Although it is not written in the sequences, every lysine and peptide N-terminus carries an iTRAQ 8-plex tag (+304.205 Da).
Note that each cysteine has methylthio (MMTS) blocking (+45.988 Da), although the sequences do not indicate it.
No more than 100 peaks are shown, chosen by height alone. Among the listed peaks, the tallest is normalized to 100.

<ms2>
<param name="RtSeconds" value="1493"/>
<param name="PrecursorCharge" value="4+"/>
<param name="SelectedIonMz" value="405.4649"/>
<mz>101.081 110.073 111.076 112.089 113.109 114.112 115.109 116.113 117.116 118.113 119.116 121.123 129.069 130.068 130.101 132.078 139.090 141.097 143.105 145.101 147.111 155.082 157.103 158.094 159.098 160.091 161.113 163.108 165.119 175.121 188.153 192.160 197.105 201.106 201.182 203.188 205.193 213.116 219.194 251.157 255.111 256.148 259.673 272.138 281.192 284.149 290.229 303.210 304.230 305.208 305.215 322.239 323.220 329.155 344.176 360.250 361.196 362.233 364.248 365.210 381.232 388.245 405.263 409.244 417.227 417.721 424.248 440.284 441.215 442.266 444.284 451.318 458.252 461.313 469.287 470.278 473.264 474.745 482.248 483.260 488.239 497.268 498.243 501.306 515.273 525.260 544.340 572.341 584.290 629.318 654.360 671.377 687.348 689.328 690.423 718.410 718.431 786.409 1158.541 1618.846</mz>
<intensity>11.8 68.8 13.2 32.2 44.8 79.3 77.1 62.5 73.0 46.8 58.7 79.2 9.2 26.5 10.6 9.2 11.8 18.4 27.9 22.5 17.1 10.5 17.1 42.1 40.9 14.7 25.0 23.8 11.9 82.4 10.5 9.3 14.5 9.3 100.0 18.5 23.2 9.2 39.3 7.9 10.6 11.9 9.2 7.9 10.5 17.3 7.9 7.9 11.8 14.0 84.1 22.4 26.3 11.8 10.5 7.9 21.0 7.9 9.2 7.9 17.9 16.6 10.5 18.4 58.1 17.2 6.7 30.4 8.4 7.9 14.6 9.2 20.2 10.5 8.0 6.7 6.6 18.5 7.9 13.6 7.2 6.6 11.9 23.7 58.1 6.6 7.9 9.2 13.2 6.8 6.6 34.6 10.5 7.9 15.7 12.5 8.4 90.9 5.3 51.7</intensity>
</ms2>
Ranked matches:
1) RGAEDDRGPWR (prob. 99%)
PTMs: only the fixed ones | Formula: C61[13C]7H107N24[15N]O21 | Calculated mass: 1617.8279 Da | Error: +1.6 ppm | Backbone bonds with an ion: 9 of 10 | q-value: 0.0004 | Protein: Eukaryotic translation initiation factor 3 subunit A (EIF3A, Q14152) | Position in protein: 1131-1141 | Precursor neutral mass: 1617.830 Da
Fragment ions: y1 +R (175.12) | y2 +W (361.20) | y3 +P (458.25) | y4 +G (515.27) | y5 +R (671.38) | y6 +D (786.41) | y10 (1158.54) | b1 +R (461.31) | b2++ +G (259.67) | b4 +AE (718.41) | b5++ +D (417.23) | b6++ +D (474.75) | b10+++ (482.25) | y1-NH3 (158.09) | y2-NH3 (344.18) | y4-H2O (497.27) | y4-NH3 (498.24) | y5-NH3 (654.36) | b2-NH3 (501.31) | b2-NH3++ (251.16) | b3-NH3 (572.34) | a4 (690.42) | precursor (1618.85) | tag ion (305.22) | reporter (113.11) | reporter (114.11) | reporter (115.11) | reporter (116.11) | reporter (117.12) | reporter (118.11) | reporter (119.12)

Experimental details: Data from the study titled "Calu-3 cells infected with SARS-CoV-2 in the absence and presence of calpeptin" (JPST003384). The analysed material came from Homo sapiens. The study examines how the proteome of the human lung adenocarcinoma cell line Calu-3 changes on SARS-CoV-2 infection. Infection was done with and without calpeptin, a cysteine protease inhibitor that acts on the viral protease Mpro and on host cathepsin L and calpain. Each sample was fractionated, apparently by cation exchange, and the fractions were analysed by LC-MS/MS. Peptides were produced with trypsin as the protease. Tandem mass spectra were obtained on TripleTOF 5600.